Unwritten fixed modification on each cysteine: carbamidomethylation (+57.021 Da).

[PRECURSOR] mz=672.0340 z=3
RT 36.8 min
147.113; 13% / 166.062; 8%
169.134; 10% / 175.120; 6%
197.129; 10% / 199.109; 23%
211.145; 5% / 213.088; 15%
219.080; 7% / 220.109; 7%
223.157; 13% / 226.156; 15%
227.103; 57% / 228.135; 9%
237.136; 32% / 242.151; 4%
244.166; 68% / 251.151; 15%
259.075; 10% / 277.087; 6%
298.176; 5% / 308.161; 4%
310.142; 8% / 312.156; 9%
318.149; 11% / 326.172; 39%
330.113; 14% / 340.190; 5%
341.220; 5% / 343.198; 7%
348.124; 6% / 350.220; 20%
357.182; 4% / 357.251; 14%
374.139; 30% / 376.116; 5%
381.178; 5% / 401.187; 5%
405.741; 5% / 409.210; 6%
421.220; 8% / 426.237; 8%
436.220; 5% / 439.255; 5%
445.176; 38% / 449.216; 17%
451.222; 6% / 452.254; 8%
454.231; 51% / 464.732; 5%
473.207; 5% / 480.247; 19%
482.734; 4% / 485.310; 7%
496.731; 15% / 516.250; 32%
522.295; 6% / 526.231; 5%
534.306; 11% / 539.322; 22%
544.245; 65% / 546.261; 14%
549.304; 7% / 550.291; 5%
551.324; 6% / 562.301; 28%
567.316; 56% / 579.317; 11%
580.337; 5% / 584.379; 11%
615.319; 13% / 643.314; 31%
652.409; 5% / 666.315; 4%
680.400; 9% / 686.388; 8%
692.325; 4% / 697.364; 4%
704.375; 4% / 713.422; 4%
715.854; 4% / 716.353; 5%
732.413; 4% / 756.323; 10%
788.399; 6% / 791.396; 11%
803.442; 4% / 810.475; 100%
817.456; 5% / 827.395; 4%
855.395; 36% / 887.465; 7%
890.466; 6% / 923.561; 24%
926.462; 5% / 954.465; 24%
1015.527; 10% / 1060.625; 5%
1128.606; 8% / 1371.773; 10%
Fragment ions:
147.113 → y1 +K
244.166 → y2 +P
357.251 → y3 +L
485.310 → y4 +Q
713.422 → y6 +DI
810.475 → y7 +P
405.741 → y7^2
923.561 → y8 +L
1060.625 → y9 +H
1371.773 → y12 +PDV
686.388 → y12^2
197.129 → b2 +VP
326.172 → b3 +E
473.207 → b4 +M[+15.9949]
544.245 → b5 +A
643.314 → b6 +V
855.395 → b8 +PD
954.465 → b9 +V
546.261 → b10^2 +H
226.156 → y2-18
522.295 → y9-17^2
308.161 → b3-18
409.210 → b4-64
480.247 → b5-64
526.231 → b5-18
579.317 → b6-64
791.396 → b8-64
890.466 → b9-64
169.134 → a2
298.176 → a3
516.250 → a5
615.319 → a6
827.395 → a8
312.156 → internal VPD
318.149 → internal M[+15.9949]AV
330.113 → internal EM[+15.9949]A-18
348.124 → internal EM[+15.9949]A
350.220 → internal VHL
374.139 → internal PEM[+15.9949]
439.255 → internal LPDI
445.176 → internal PEM[+15.9949]A
449.216 → internal PDVH
454.231 → internal PDIQ
562.301 → internal PDVHL
567.316 → internal PDIQL
Candidate: VPEM[+15.9949]AVPDVHLPDIQLPK
Conf.: 0.98
Mods: oxidation on M4
Molecular formula: C91H148N22O27S
Calculated monoisotopic mass: 2013.0605 Da
Precursor error: +9.8 ppm
Taxon: Rattus norvegicus

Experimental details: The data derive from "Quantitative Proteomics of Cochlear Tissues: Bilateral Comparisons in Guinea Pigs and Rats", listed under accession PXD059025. The study's record names Rattus norvegicus and Cavia porcellus. Experimental condition: run type: fraction series; material: cochlea (whole tissue); health: healthy; extract: SDS-PAGE in-gel trypsin digest; fraction: gel slice 2. The digest was prepared with trypsin. The fragmentation method was HCD, and the measurements were made on Q Exactive.